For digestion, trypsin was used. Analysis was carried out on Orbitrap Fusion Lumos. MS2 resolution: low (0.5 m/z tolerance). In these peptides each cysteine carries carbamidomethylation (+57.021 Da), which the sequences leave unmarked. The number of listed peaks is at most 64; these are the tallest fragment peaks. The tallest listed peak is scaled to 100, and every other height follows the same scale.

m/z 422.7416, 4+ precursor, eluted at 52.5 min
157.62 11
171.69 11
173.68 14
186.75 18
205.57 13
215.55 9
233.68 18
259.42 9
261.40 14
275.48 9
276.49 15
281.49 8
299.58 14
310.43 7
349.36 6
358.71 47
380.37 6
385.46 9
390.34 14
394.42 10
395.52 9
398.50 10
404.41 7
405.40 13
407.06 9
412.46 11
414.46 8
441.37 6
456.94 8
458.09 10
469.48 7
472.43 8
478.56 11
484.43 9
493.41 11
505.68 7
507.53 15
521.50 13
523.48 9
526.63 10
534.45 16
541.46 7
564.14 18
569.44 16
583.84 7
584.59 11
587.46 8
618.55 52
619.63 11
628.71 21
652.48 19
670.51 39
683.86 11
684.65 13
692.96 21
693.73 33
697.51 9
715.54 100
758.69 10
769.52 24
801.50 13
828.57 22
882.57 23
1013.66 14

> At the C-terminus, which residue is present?
That is lysine (K).

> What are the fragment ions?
{"y4": 521.50, "y4++": 261.40, "y5 +P": 618.55, "y6 +P": 715.54, "y6++": 358.71, "y7 +L": 828.57, "y9 +GK": 1013.66, "y9++": 507.53, "y10++ +L": 564.14, "y11++ +E": 628.71, "y12++ +E": 692.96, "y13++ +M": 758.69, "b11++": 584.59, "y3-H2O": 404.41, "y6-H2O": 697.51, "y5 iso1": 619.63}

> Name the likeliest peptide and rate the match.
ATMEELGKLPPVFKK
Confidence: 99%

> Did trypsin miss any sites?
The peptide has 2, after K8 and K14.

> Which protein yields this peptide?
3-ketoacyl-CoA thiolase, mitochondrial (ACAA2, A0A6J0VCB2), residues 227 to 241.